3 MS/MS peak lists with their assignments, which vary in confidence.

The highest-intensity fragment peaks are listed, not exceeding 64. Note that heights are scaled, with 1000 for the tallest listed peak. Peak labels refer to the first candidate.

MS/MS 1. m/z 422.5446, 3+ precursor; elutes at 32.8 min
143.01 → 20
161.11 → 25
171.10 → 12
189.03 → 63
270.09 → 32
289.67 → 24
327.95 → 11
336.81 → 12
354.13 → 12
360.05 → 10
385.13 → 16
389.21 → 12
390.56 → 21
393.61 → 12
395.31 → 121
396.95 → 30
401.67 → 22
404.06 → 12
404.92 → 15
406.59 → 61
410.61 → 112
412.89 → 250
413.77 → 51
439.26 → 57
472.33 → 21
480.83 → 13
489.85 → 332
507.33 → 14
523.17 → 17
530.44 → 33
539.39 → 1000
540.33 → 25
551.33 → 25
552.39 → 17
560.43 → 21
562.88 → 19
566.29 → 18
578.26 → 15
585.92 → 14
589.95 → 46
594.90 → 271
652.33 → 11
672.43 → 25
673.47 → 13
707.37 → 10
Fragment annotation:
  289.67 y4++
  410.61 y6++
  439.26 y7++
  489.85 y8++
  539.39 y9++
  589.95 y10++
  189.03 b2+
  270.09 b3-H2O+
  551.33 b10-H2O++
  161.11 a2+
Putative IDs:
* STVTGLEM[Oxidation]FHK (confident, 99%)
Monoisotopic mass: 1264.6122 Da; Intensity explained: 58%; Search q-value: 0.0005

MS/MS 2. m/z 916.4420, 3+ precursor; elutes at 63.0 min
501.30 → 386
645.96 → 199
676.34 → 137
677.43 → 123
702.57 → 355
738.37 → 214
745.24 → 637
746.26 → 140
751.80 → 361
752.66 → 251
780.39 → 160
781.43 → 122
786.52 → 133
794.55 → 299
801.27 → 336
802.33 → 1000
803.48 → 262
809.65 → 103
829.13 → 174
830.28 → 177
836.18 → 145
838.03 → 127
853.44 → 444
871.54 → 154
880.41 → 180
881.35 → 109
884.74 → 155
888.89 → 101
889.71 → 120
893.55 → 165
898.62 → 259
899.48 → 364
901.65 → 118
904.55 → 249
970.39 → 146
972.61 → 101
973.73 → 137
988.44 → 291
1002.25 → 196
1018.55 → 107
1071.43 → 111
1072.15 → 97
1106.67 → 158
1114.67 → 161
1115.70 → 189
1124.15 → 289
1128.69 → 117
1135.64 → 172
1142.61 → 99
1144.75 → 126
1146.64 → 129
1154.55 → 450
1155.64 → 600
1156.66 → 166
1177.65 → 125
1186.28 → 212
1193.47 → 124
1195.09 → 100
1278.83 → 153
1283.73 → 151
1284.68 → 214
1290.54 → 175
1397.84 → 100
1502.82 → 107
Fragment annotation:
  501.30 y4+
  745.24 y6+
  802.33 y7+
  1018.55 y9+
  988.44 y19++
  794.55 b16++
  973.73 b20++
  1002.25 b21++
  1124.15 b23++
  1071.43 y10-H2O+
  746.26 y6+ isotope
  803.48 y7+ isotope
Putative IDs:
* NMVTGAAQM[Oxidation]DGAILVVAATDGPM[Oxidation]PQTR (doubtful, 35%)
* NM[Oxidation]VTGAAQMDGAILVVAATDGPM[Oxidation]PQTR (doubtful, 15%)
* NM[Oxidation]ITGAAQMDGAILVVSDADGPMPQTK (doubtful, 5%)

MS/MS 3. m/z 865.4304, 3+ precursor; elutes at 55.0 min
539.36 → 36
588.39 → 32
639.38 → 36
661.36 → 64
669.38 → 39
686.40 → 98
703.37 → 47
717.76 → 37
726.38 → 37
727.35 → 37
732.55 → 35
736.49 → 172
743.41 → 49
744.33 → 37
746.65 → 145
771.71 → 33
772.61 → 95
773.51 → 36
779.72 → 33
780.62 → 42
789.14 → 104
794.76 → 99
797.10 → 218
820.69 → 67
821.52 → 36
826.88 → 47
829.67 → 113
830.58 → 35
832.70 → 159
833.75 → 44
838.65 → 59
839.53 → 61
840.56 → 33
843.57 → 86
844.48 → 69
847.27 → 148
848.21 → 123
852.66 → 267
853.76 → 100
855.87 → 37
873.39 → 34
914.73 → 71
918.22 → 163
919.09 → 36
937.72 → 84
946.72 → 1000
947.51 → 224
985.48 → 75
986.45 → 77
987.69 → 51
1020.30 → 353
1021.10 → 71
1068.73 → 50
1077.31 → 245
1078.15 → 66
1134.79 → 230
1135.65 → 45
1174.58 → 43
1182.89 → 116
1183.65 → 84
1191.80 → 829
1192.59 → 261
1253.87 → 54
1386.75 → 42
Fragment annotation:
  736.49 y7+
  1174.58 y11+
  661.36 y12++
  746.65 y14++
  797.10 y15++
  918.22 y17++
  946.72 y18++
  1020.30 y19++
  1077.31 y20++
  1134.79 y21++
  1191.80 y22++
  794.76 y22+++
  832.70 y23+++
  703.37 b6+
  937.72 y18-H2O++
  686.40 b6-NH3+
  743.41 b7-NH3+
  985.48 b9-NH3+
  852.66 b16-H2O++ or y16-H2O++
Putative IDs:
* VLNDNFGIETGLM[Oxidation]TTVHSTTATQK (confident, 99%)
Monoisotopic mass: 2593.2694 Da; Intensity explained: 59%; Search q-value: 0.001

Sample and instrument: Protease: trypsin. Fragmentation by CID; spectra measured on LTQ Orbitrap Velos. Low-resolution MS/MS; allow 0.5 m/z on fragment masses.